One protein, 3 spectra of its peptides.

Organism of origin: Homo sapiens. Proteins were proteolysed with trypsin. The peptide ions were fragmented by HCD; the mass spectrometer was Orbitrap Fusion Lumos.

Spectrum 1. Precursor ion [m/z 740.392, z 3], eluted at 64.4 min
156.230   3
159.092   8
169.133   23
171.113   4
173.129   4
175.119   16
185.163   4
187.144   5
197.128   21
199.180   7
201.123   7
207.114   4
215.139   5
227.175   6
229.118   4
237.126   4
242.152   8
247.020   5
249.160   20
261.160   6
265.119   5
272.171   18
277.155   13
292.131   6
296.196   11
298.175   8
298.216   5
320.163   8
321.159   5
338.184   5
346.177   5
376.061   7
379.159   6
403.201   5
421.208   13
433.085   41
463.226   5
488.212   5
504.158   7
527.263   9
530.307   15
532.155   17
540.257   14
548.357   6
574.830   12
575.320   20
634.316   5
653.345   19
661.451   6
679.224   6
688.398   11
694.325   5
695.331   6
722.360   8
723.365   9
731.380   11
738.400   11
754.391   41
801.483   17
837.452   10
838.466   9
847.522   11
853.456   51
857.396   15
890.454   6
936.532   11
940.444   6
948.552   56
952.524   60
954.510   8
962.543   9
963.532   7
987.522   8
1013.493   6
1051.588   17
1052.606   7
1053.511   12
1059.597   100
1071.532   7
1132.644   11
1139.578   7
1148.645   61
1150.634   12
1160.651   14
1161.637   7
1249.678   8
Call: IYSYQMALTPVVVTLW[Oxidation]YR - 90%
Fragment matches: 1148.645: y9, 952.524: y7, 853.456: y6, 754.391: y5, 249.160: a2, 653.345: y4, 1051.588: y8, 175.119: y1, 857.396: b7, 540.257: y3, 277.155: b2, 1053.511: b9-H2O, 574.830: y9^2, 296.196: internal PVV, 298.175: internal TPV, 1249.678: y10, 159.092: imm W, 1071.532: b9, 379.159: internal SYQ, 346.177: b3-H2O, 338.184: y2, 321.159: y2-NH3

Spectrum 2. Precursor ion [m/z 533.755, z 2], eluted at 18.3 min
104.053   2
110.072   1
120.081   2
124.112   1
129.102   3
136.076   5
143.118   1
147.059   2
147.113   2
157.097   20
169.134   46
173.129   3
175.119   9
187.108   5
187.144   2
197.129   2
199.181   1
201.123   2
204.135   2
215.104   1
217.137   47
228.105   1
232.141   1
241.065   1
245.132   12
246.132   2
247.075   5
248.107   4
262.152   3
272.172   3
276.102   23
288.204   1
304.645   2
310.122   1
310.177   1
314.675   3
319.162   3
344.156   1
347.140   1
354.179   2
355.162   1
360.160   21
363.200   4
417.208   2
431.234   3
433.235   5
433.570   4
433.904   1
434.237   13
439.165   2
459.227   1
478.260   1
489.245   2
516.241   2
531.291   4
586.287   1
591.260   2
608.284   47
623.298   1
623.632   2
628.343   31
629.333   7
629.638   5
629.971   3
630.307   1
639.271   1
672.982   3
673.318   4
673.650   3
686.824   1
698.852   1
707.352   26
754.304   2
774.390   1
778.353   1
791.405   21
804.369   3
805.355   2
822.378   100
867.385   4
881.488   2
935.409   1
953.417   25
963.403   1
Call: LMDVC[Propionamide]ATSR - 90%
Fragment matches: 822.378: y7, 217.137: a2, 608.284: y5, 707.352: y6, 953.417: y8, 360.160: b3, 434.237: y4, 245.132: b2, 175.119: y1, 187.108: internal DV-CO, 247.075: internal MD, 363.200: y3, 431.234: a4, 804.369: y7-H2O, 262.152: y2, 805.355: b7, 104.053: imm M, 591.260: y5-NH3, 304.645: y5^2, 354.179: y6^2, 417.208: y4-NH3, 347.140: internal C[Propionamide]AT, 935.409: y8-H2O, 215.104: internal DV, 459.227: b4

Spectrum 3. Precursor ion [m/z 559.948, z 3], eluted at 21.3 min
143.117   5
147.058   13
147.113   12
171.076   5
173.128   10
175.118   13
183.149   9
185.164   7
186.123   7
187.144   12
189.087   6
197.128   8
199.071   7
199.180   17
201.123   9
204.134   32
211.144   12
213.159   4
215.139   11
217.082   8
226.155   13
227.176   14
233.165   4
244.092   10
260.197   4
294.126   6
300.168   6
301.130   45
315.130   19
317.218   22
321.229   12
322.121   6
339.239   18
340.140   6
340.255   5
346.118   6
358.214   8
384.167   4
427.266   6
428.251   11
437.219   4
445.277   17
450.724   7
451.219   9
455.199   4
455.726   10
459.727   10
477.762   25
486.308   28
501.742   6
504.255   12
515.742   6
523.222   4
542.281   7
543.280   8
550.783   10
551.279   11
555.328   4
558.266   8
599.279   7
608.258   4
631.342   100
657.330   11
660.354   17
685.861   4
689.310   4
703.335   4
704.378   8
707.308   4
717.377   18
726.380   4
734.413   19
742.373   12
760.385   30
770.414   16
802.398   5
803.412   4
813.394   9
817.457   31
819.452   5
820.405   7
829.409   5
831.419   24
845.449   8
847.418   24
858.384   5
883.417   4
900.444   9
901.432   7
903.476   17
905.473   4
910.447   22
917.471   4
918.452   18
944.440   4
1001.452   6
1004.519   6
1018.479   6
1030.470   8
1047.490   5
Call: KPLFC[Propionamide]GNSEADQLGK - 90%
Fragment matches: 631.342: y6, 204.134: y2, 760.385: y7, 486.308: b4, 831.419: b7, 847.418: y8, 317.218: y3, 315.130: internal ADQ, 339.239: b3, 717.377: b6, 918.452: b8, 660.354: b5, 445.277: y4, 226.155: b2, 742.373: y7-H2O, 321.229: b3-H2O, 147.113: y1, 211.144: internal PL, 428.251: y4-NH3, 244.092: internal DQ, 459.727: b8^2, 451.219: b8-NH3^2, 183.149: internal PL-CO, 900.444: b8-H2O, 358.214: internal PLF, 1030.470: b9-NH3, 217.082: internal SE, 543.280: y5-NH3, 901.432: b8-NH3, 450.724: b8-H2O^2, 199.071: internal SE-H2O, 186.123: y2-H2O, 189.087: internal SE-CO, 322.121: internal FC[Propionamide], 1001.452: y10-NH3, 346.118: internal C[Propionamide]GN, 515.742: b9-NH3^2, 427.266: y4-H2O, 294.126: internal FC[Propionamide]-CO, 1018.479: y10, 1047.490: b9, 829.409: y8-H2O, 944.440: y9-NH3

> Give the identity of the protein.
Cyclin-dependent kinase 4 (CDK4, P11802).

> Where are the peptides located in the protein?
LMDVCATSR (74-82), IYSYQMALTPVVVTLWYR (164-181), KPLFCGNSEADQLGK (211-225).

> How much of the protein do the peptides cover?
Together they cover 42 out of 303 residues (14%).